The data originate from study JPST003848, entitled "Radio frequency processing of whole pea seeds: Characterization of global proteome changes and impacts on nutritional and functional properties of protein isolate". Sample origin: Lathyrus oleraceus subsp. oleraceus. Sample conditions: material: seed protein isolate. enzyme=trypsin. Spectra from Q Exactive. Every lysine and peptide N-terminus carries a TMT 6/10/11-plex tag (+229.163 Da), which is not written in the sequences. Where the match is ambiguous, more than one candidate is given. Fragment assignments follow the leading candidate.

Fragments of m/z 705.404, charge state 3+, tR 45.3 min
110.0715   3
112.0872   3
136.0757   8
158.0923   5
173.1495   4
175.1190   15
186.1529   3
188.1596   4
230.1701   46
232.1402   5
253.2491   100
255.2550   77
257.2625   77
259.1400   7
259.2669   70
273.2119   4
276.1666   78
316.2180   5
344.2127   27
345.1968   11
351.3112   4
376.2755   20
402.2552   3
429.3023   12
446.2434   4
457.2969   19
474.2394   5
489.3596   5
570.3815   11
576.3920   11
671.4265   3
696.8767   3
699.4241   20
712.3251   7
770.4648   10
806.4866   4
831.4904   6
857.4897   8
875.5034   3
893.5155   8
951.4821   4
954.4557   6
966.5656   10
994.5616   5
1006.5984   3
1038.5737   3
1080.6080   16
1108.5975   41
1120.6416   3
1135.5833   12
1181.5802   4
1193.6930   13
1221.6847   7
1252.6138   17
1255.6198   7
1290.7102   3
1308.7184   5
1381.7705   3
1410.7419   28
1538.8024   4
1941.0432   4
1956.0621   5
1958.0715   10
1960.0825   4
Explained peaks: immonium Y (136.08), tag ion (230.17), y4-H2O^2+ (344.21), b1 (345.20), y1 (376.28), a2 (446.24), b2 (474.24), y2 (489.36), y3 (576.39), b8-NH3^2+ (696.88), y5 (806.49), b3 (831.49), y6-H2O (875.50), y6 (893.52), a4 (966.57), b4 (994.56), y7 (1006.60), a5 (1080.61), b5 (1108.60), y8 (1120.64), a6 (1193.69), b6 (1221.68), b7-H2O (1290.71), b7 (1308.72), b9 (1538.80)
Likeliest peptide: DEKYNISTESIK
Estimated probability: 99%
Formula: C85[13C]12H159N18[15N]3O30; Theoretical neutral mass: 2113.1875 Da; Explained intensity: 29%; Bonds covered: 10 of 11; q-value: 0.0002; Taxon: Pisum sativum; Neutral mass: 2113.190 Da